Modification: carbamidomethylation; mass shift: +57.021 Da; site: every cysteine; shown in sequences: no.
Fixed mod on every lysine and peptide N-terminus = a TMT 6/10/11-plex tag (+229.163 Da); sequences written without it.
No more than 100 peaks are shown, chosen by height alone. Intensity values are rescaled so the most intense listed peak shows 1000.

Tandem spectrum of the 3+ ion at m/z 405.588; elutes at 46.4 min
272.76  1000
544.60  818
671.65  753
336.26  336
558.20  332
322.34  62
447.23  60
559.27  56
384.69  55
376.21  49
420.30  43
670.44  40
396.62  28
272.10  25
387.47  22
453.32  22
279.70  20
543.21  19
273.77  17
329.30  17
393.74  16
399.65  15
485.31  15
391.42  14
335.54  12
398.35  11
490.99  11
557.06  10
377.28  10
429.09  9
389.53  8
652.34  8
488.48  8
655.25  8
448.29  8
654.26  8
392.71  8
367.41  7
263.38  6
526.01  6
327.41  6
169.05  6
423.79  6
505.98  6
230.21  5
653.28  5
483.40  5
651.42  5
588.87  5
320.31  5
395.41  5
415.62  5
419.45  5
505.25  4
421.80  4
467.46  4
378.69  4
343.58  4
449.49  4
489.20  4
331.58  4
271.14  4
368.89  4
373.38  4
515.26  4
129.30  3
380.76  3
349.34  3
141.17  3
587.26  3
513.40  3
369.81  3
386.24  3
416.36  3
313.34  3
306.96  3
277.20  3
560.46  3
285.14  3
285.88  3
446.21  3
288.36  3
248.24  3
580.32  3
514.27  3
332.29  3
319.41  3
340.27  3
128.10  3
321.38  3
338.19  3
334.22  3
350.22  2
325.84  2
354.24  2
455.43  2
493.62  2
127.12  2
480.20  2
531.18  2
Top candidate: AQELPAK (prob. 95%)
PTMs: only the fixed ones | Chemical formula: C49[13C]8H97N11[15N]2O15 | Bond coverage: 4 of 6 | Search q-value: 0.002 | Neutral mass: 1213.742 Da
Fragment matches: y3^2 272.76, y3 544.60, b4^2 336.26, b3 558.20, y2 447.23, b3 iso1 559.27, y1 376.21, b6^2 420.30, y1 iso1 377.28, y2 iso1 448.29

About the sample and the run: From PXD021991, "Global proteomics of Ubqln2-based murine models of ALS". Species listed for the study: Homo sapiens and Mus musculus. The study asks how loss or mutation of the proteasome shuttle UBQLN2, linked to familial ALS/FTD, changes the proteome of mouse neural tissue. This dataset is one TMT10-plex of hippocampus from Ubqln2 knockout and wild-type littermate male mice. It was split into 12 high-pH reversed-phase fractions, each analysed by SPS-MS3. Sample details: material: hippocampus; tmt channels: Ubqln2 knockout and wild type littermates mixed; method: TMT10-plex SPS-MS3, Orbitrap Fusion; fraction: 4. Enzyme: trypsin. Precursor fragmentation: CID. Fragments were measured at unit resolution, so match them within 0.5 m/z.